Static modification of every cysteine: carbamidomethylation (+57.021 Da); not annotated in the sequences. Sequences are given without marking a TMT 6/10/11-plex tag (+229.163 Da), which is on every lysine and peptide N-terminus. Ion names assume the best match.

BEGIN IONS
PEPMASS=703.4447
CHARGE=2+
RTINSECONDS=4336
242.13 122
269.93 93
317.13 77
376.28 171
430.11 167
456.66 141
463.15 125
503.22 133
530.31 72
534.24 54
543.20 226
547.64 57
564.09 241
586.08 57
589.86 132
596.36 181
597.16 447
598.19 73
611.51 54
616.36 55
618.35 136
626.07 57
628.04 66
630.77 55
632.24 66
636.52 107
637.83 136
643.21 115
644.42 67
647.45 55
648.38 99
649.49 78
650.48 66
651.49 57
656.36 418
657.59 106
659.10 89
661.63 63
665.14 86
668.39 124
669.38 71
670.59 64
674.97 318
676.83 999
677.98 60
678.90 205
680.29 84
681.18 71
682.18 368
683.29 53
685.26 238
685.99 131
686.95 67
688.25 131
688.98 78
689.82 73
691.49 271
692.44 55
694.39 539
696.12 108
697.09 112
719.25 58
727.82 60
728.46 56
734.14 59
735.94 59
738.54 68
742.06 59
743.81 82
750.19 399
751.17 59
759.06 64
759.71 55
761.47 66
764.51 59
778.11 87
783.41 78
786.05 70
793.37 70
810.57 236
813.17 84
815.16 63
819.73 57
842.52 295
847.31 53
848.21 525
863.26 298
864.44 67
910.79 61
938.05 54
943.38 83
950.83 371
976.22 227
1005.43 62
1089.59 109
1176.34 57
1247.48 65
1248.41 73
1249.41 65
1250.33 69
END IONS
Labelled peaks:
376.28: y1 +K
463.15: y2 +S
564.09: y3 +T
750.19: y4 +W
863.26: y5 +I
976.22: y6 +I
1089.59: y7 +I
317.13: b1 +S
430.11: b2 +I
543.20: b3 +I
656.36: b4 +I
842.52: b5 +W
943.38: b6 +T
694.39: precursor-H2O²⁺
751.17: y4 iso1
864.44: y5 iso1
Hits: {"SIIIWTSK": "99%"}
PTMs: only the fixed ones
Formula: C61[13C]8H114N12[15N]2O16
Theoretical neutral mass: 1404.8746 Da
Share of listed intensity explained: 26%
Bonds covered: 7 of 7
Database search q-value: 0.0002
Protein: Intraflagellar transport protein 122 homolog (Ift122, Q6NWV3)
Position in protein: 76-83
Taxon: Mus musculus
Observed mass: 1404.875 Da
Order not fixed by the main ion series: none

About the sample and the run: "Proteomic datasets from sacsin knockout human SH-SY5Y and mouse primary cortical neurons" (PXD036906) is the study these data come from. Sample organism: Mus musculus. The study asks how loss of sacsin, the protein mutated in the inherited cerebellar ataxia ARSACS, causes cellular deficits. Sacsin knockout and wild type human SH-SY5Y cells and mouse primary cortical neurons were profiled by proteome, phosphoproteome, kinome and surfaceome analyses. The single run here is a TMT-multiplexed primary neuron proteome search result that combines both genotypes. Cleaved with trypsin. Fragmentation by CID. Fragment masses are of low resolution, good to about 0.5 m/z.